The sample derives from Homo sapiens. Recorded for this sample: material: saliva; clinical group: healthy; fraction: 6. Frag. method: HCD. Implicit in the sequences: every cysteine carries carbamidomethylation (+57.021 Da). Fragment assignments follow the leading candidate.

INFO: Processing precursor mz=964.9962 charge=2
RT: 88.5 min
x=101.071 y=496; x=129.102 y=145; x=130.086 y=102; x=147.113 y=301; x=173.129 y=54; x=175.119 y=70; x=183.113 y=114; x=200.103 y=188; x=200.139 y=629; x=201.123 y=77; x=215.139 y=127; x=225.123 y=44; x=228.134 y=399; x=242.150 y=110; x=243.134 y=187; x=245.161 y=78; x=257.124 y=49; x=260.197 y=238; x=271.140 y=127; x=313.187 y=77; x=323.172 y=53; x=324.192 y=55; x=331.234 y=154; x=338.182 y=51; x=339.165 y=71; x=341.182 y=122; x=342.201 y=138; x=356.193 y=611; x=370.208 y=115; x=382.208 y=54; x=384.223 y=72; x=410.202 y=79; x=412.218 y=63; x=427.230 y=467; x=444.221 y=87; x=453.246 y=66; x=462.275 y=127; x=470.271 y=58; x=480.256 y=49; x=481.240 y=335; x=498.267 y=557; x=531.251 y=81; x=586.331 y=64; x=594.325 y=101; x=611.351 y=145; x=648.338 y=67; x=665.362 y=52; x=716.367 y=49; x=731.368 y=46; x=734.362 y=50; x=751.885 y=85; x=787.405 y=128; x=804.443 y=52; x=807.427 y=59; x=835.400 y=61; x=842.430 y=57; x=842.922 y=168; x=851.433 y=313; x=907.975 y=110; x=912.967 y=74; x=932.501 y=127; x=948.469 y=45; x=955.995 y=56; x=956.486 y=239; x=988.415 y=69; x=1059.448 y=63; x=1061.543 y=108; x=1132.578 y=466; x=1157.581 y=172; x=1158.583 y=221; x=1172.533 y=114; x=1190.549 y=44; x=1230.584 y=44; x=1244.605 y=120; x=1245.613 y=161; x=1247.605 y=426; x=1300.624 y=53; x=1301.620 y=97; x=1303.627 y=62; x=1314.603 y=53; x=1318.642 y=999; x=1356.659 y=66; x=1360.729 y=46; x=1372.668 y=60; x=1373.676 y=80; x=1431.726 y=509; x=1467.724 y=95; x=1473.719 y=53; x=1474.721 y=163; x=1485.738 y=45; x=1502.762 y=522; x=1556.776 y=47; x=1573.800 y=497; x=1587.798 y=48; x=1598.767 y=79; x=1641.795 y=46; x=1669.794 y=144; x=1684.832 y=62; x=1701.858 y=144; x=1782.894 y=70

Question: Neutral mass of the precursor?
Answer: The calculation (m/z − 1.00728) × 2 returns 1927.978 Da.

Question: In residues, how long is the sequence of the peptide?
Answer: The peptide is 18 residues long.

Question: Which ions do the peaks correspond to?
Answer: 1318.642 -> y(12), 200.139 -> a(2), 356.193 -> b(3), 498.267 -> b(5), 1502.762 -> y(14), 1431.726 -> y(13), 1573.800 -> y(15), 101.071 -> imm. Q, 427.230 -> b(4), 1132.578 -> y(10), 1247.605 -> y(11), 228.134 -> b(2), 481.240 -> b(5)-NH3, 851.433 -> y(16) 2+, 147.113 -> y(1), 956.486 -> prec-NH3 2+, 260.197 -> y(2), 200.103 -> internal-QA, 842.922 -> y(16)-NH3 2+, 331.234 -> y(3), 611.351 -> b(6), 129.102 -> y(1)-H2O, 1669.794 -> b(16), 1701.858 -> y(16), 787.405 -> y(15) 2+, 462.275 -> y(4), 271.140 -> internal-QAA, 932.501 -> y(8), 242.150 -> internal-LQ, 907.975 -> y(17) 2+, 1061.543 -> y(9), 130.086 -> y(1)-NH3, 594.325 -> b(6)-NH3, 1301.620 -> y(12)-NH3, 1467.724 -> b(14), 751.885 -> y(14) 2+, 410.202 -> b(4)-NH3, 1598.767 -> b(15), 313.187 -> internal-LQA, 384.223 -> internal-LQAA, 339.165 -> b(3)-NH3, 1782.894 -> b(17), 648.338 -> y(6), 1684.832 -> y(16)-NH3, 835.400 -> b(16) 2+, 470.271 -> a(5), 842.430 -> y(16)-H2O 2+, 955.995 -> prec-H2O 2+, 1300.624 -> y(12)-H2O, 804.443 -> y(7), 665.362 -> b(7)-NH3, 338.182 -> b(3)-H2O, 734.362 -> b(14) 2+, 716.367 -> y(13) 2+, 480.256 -> b(5)-H2O, 1556.776 -> y(15)-NH3, 1641.795 -> a(16), 1485.738 -> y(14)-NH3, 1230.584 -> y(11)-NH3

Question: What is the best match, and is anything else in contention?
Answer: NLQAAIADAEQRGEMALK - confident

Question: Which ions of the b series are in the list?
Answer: b2, b3, b4, b5, b6, b14, b15, b16 and b17.

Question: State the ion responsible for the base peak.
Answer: For m/z 1318.642, the assignment is y(12): the last 12 residues (ADAEQRGEMALK), charge 1+.

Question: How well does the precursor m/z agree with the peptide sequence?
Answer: By calculation the m/z is 964.9966, which means an error of -0.4 ppm.